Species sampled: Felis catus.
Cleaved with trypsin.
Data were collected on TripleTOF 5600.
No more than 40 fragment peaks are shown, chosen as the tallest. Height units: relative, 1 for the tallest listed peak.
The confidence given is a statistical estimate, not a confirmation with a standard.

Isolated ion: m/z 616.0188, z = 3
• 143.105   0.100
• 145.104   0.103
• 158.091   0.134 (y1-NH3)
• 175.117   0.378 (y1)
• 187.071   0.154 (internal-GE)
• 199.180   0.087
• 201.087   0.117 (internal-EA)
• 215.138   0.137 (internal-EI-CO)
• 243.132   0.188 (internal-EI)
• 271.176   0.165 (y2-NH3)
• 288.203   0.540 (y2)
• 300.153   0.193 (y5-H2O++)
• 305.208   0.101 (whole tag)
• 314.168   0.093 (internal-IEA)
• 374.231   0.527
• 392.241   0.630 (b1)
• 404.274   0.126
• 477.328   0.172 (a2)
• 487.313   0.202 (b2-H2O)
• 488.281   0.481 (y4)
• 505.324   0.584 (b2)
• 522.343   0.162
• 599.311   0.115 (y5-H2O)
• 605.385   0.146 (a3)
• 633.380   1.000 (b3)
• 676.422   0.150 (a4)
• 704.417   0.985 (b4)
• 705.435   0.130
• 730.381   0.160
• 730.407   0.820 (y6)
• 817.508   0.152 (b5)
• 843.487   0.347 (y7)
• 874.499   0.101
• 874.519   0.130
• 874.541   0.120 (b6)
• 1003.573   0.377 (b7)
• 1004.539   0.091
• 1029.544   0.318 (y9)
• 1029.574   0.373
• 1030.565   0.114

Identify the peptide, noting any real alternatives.
[iTRAQ8plex]-SLQALGEIIEAELR
Chance of being right: 99%